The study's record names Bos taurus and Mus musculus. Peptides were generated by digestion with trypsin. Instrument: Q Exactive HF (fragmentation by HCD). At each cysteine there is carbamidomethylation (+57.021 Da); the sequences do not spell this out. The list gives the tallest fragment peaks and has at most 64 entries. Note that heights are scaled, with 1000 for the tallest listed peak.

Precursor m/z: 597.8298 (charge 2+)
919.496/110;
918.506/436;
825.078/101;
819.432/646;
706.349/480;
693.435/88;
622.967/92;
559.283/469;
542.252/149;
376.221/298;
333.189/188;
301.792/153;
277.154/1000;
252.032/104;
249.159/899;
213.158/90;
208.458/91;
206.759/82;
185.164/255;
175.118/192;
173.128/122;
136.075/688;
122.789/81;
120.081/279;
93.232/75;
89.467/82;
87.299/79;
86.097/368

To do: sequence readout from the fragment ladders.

The precursor's neutral mass is 1193.645 Da, given m/z 597.8298 and charge 2+.

y ladder (C-terminus first), start = water + proton (19.018):
y1 175.118: +156.100 = R
y3 333.189: +158.071 = a mass that would fit A + S, or G + T
y5 559.283: +226.094 = a mass that would fit E + P
y6 706.349: +147.066 = F
y7 819.432: +113.083 = L/I
y8 918.506: +99.074 = V
MH+ exceeds the last y ion by 276.15, corresponding to a mass that would fit L/I + Y

b-ion ladder, read starting at the N-terminus, from a single proton (1.007):
b2 277.154: +276.147 = a mass that would fit L/I + Y
b3 376.221: +99.067 = V
b 919.496: +543.275 = an unassigned stretch
From the last b ion to the whole peptide (MH+, less water): 257.15 = a mass that would fit E + K, or R + T

Across the two ladders, b 919.496 to the complement of y 333.189: 57.03 = G
Across the two ladders, b 919.496 to the complement of y 175.118: 101.05 = T

Sequence with mass gaps: <276.147>VLF<226.094>GTR. Mass does not tell L from I, so L stands for either.

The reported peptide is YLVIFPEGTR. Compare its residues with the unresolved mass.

- YL: calculated 276.147, observed 276.147
- PE: calculated 226.095, observed 226.094
The whole peptide comes to 1193.644 Da, against 1193.645 measured.

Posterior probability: 0.99
Interpreted peaks: 277.154 b2 | 249.159 a2 | 136.075 immonium Y | 819.432 y7 | 706.349 y6 | 559.283 y5 | 918.506 y8 | 86.097 immonium L/I | 376.221 b3 | 120.081 immonium F | 185.164 int LV-28 | 175.118 y1 | 333.189 y3 | 542.252 y5-17 | 919.496 b8 | 213.158 int LV